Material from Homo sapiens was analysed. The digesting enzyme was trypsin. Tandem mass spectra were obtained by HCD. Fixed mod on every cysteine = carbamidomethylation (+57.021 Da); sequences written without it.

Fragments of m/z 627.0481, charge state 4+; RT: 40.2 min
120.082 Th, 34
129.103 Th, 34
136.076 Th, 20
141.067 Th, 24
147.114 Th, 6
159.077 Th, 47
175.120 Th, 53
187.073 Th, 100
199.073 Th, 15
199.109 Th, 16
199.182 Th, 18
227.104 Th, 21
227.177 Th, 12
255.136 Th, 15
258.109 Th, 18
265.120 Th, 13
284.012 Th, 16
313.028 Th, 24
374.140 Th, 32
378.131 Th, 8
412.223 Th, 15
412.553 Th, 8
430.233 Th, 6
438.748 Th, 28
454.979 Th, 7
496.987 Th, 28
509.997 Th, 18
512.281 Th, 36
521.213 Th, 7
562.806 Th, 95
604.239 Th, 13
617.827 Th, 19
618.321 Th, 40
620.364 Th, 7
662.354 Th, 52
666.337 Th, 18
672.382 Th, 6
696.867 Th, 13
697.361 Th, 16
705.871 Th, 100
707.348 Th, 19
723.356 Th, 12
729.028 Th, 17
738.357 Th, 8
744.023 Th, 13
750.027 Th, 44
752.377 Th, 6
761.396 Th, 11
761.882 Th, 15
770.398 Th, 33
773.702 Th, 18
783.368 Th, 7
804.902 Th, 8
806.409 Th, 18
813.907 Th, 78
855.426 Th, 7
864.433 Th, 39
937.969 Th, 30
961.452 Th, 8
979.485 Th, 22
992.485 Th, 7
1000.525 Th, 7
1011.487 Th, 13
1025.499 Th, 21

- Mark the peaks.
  [(175.120, "y1+ +R"), (438.748, "y7++"), (512.281, "y8++ +F"), (562.806, "y9++ +T"), (662.354, "y11++ +AQ"), (705.871, "y12++ +S"), (770.398, "y13++ +E"), (813.907, "y14++ +S"), (864.433, "y15++ +T"), (937.969, "y16++ +F"), (1011.487, "y17++ +M(ox)"), (750.027, "y19+++ +PE"), (773.702, "y20+++ +A"), (187.073, "b2+ +GE"), (258.109, "b3+ +A"), (430.233, "y7-NH3++"), (617.827, "y10-H2O++"), (618.321, "y10-NH3++"), (696.867, "y12-H2O++"), (697.361, "y12-NH3++"), (761.882, "y13-NH3++"), (804.902, "y14-H2O++"), (855.426, "y15-H2O++"), (979.485, "y17-CH4SO++"), (159.077, "a2+"), (199.109, "int PE-CO"), (227.104, "int PE"), (374.140, "int PEM(ox)"), (521.213, "int PEM(ox)F"), (120.082, "immonium F")]

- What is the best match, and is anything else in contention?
  GEAPEM(ox)FTSESAQTFPVRHPDR
Chance of being right: 0.99

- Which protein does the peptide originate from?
  Thrombospondin type-1 domain-containing protein 4 (THSD4, Q6ZMP0), residues 575 to 596.

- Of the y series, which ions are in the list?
  y1, y7, y8, y9, y11, y12, y13, y14, y15, y16, y17, y19 and y20.

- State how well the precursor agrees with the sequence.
  The calculated m/z comes out at 627.0420, for an error of +9.7 ppm.

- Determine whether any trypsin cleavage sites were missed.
  1 skipped, after R18.